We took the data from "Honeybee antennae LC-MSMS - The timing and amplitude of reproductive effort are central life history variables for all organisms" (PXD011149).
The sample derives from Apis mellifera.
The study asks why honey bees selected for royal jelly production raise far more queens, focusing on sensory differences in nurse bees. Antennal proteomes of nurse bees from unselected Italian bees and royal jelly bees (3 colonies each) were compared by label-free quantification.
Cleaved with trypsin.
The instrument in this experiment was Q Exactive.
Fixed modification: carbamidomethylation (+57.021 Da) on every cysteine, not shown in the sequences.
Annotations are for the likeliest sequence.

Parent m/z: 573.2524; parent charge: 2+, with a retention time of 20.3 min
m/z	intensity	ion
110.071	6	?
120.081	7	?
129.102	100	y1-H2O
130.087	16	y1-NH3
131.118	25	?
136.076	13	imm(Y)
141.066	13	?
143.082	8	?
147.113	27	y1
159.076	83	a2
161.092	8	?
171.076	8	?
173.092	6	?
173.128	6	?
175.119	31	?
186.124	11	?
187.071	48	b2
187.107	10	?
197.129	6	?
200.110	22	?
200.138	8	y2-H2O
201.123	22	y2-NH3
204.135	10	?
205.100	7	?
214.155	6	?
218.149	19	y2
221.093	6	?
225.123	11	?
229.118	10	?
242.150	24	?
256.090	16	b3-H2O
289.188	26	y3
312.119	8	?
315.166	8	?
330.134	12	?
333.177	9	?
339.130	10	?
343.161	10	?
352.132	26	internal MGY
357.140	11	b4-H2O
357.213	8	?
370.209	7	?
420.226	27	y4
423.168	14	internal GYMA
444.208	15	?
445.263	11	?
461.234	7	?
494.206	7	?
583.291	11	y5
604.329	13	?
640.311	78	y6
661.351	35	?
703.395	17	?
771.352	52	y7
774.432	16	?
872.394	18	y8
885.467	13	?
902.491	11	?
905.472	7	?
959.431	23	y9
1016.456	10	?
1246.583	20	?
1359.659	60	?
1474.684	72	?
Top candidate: DASTMGYMAAK
P(correct): 0.99
Elemental formula: C47H76N12O17S2
Calculated mass: 1144.4893 Da
Bonds covered: 9 of 10
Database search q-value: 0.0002
Precursor neutral mass: 1144.490 Da
Order taken from the database: D1-A2
Apparently also in the isolation window: LKDINVENTEDNRR (3+), giving 175.119 is y1, 357.213 is b3, 445.263 is y3, 1246.583 is y10, 1359.659 is y11, 1474.684 is y12